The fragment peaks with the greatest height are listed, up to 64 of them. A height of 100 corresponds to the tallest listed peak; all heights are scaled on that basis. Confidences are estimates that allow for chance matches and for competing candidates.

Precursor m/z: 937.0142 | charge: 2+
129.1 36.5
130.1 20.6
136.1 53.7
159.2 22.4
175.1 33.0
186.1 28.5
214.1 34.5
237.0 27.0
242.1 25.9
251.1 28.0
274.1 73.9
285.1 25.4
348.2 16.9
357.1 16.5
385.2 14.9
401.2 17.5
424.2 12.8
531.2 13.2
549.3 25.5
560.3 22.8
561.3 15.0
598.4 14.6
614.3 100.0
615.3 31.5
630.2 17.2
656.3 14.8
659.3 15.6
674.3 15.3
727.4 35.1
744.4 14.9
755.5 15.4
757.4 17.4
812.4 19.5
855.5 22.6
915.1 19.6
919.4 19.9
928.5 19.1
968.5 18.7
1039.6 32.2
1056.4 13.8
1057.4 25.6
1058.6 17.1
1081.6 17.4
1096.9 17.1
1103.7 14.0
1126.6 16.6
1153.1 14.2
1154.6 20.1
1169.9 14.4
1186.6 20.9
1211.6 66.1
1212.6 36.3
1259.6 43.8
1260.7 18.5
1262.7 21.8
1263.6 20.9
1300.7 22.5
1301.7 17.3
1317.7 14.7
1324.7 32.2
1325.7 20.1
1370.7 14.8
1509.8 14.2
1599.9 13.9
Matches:
- SYLNALGDALKIPQDVR (prob. 0.99)
Elemental formula: C83H137N23O26 | Precursor error: +1.8 ppm | Cleavages seen: 12 of 16 | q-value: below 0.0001 | Precursor neutral mass: 1872.014 Da
Peak assignments: {"y1 +R": 175.1, "y2 +V": 274.1, "y5 +PQD": 614.3, "y6 +I": 727.4, "y7 +K": 855.5, "y8 +L": 968.5, "y9 +A": 1039.6, "y10 +D": 1154.6, "y11 +G": 1211.6, "y12 +L": 1324.7, "y14 +NA": 1509.8, "y14++": 755.5, "y15++ +L": 812.4, "b2 +SY": 251.1, "b5 +LNA": 549.3, "b12": 1259.6, "b15 +PQD": 1599.9, "b5-H2O": 531.2, "imm(Y)": 136.1, "y5 iso1": 615.3, "y11 iso1": 1212.6, "b12 iso1": 1260.7, "y12 iso1": 1325.7}

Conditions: The digest was prepared with trypsin. The instrument in this experiment was Orbitrap Fusion; ions were fragmented by HCD. Low-resolution MS/MS; allow 0.5 m/z on fragment masses.